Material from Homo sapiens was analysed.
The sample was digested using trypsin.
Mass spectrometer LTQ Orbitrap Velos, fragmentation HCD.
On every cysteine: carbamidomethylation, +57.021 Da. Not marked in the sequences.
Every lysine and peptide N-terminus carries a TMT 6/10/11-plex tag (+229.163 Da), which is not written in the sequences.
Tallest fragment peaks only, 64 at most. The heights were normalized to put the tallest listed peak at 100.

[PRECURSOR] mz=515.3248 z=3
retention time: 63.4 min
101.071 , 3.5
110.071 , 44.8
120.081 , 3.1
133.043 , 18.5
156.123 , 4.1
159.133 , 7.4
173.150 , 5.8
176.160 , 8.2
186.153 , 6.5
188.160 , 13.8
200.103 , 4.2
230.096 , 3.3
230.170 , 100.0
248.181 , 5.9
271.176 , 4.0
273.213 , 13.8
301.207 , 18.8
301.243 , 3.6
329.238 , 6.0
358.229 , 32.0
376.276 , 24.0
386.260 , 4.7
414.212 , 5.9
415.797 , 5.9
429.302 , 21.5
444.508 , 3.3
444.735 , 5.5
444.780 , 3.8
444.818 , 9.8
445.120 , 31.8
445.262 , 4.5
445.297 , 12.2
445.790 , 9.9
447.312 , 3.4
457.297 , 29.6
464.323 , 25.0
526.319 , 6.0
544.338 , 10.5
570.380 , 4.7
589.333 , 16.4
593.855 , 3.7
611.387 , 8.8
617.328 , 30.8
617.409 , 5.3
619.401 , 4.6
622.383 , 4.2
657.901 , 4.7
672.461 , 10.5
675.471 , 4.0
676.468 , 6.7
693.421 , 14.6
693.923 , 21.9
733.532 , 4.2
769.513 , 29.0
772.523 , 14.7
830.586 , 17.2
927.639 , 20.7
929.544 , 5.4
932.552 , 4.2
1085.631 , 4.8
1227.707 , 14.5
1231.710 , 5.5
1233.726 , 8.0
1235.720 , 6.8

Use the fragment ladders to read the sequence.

The precursor m/z of 515.3248 at charge 3+ translates to a neutral mass of 1542.953 Da.

Starting from water plus a proton (19.018), the y series reads from the C-terminus:
y1 376.276: +357.258 = K(+229.16)
y2 733.532: +357.256 = K(+229.16)
y3 830.586: +97.054 = P
y4 927.639: +97.053 = P
How far from the last y ion to MH+? 616.32 = an unresolved gap

b series, N-terminal residue first, counted from a proton (1.007):
b1 301.207: +300.200 = A with the terminal +229.16
b2 358.229: +57.022 = G
b3 457.297: +99.068 = V
b4 617.328: +160.031 = C(+57.02)

Assigned peptide AGVCPPKK, theoretical mass 1542.952 Da.

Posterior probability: 99%
Peak annotations: {"376.276": "y1", "733.532": "y2", "830.586": "y3", "415.797": "y3(2+)", "927.639": "y4", "464.323": "y4(2+)", "544.338": "y5(2+)", "622.383": "y7(2+)", "301.207": "b1", "358.229": "b2", "457.297": "b3", "617.328": "b4", "273.213": "a1", "429.302": "a3", "589.333": "a4", "133.043": "C(cam) immonium", "230.170": "intact tag"}